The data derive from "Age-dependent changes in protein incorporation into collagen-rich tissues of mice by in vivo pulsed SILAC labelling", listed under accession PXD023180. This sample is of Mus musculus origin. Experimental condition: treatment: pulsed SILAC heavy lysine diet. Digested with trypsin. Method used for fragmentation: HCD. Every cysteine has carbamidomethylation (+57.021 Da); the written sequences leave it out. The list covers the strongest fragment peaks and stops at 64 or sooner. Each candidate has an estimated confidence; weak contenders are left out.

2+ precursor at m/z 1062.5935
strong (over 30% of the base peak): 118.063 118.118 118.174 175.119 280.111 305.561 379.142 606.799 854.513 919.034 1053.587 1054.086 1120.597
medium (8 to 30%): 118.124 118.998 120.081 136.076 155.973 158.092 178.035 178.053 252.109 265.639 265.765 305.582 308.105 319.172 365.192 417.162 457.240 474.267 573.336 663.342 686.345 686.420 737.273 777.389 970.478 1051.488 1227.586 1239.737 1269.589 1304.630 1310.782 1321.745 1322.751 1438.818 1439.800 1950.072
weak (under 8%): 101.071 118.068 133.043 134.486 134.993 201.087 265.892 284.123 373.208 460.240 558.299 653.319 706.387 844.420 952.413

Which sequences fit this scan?
ASEELRQAGAQALILVGLER
Match probability: 0.99
Alternative assignments: none close

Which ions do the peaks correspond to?
- 175.119: y1
- 854.513: y16++
- 1054.086: precursor-NH3++
- 1053.587: precursor-H2O++
- 919.034: y17++
- 606.799: b12++
- 474.267: y4
- 1950.072: b19
- 686.420: y6
- 1310.782: y13
- 686.345: b6
- 158.092: y1-NH3
- 1239.737: y12
- 663.342: b13++
- 573.336: y5
- 457.240: y4-NH3
- 417.162: b4
- 101.071: Imm-Q

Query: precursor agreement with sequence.
Referenced to the computed m/z of 1062.5922, the error is +1.2 ppm.